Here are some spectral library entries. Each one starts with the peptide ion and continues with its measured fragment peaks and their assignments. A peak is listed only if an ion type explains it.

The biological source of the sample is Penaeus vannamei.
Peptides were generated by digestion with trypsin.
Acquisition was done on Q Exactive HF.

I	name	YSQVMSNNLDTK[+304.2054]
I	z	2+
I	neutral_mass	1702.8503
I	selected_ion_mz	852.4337
n m/z intensidade atribuição
1 101.071 999 immonium Q
2 136.075 523 immonium Y
3 200.139 161 internal-QV-CO
4 216.097 282 internal-SQ
5 228.134 206 internal-QV
6 233.091 95 b2-H2O
7 251.101 110 b2
8 315.165 236 internal-SQV
9 361.150 480 b3-H2O
10 379.160 481 b3
11 450.232 134 a4
12 451.314 475 y1
13 478.228 213 b4
14 552.363 648 y2
15 667.390 416 y3
16 780.479 192 y4
17 894.521 147 y5
18 1095.591 356 y7
19 1226.630 300 y8
Estimated probability: 0.99

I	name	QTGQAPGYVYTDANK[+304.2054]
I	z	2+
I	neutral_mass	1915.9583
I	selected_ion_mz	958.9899
n m/z intensidade atribuição
1 101.071 269 a1
2 155.082 381 internal-PG
3 186.088 842 internal-GQ
4 212.103 294 b2-H2O
5 230.114 301 b2
6 287.134 999 b3
7 318.145 714 internal-PGY
8 358.171 322 internal-TGQA
9 397.182 494 b4-H2O
10 398.167 686 b4-NH3
11 417.215 254 internal-PGYV
12 451.316 683 y1
13 468.219 441 b5-H2O
14 469.204 619 b5-NH3
15 486.231 281 b5
16 565.362 332 y2
17 636.397 742 y3
18 751.428 320 y4
19 852.476 486 y5
20 1015.534 813 y6
21 1114.602 341 y7
22 1431.735 843 y10
Estimated probability: 0.99